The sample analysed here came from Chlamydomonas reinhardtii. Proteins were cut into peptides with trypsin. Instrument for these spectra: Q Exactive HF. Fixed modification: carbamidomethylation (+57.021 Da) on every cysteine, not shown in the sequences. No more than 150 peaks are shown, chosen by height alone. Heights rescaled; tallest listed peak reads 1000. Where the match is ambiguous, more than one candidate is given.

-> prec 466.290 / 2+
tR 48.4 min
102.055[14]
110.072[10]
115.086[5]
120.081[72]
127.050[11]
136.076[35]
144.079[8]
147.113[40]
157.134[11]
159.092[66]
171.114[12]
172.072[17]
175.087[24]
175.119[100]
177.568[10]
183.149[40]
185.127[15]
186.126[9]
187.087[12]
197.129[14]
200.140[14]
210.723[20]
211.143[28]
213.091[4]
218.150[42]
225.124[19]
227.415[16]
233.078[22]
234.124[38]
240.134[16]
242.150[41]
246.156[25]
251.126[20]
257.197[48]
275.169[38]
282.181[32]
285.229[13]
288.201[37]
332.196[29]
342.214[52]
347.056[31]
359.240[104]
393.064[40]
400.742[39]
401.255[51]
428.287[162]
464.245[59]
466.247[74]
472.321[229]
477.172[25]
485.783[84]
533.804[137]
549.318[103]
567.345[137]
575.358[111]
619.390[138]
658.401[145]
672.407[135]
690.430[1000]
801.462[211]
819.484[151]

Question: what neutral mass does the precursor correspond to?
930.565 Da [(m/z − 1.00728) × 2].

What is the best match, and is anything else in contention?
LQAFLALR
Estimated probability: 99%

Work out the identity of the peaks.
120.081 immonium F, 157.134 int LA-28, 175.119 y1, 185.127 int LA, 225.124 b2-17, 242.150 b2, 288.201 y2, 332.196 int AFL, 342.214 y3-17, 359.240 y3, 472.321 y4, 619.390 y5, 690.430 y6, 801.462 y7-17

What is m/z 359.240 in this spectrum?
Ion: y3. m/z: 359.240. Corresponds to the last 3 residues (ALR), charge 1+.

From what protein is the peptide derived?
Nucleolar complex protein 2 (CHLRE_09g391652v5, A0A2K3DE77), residues 471 to 478.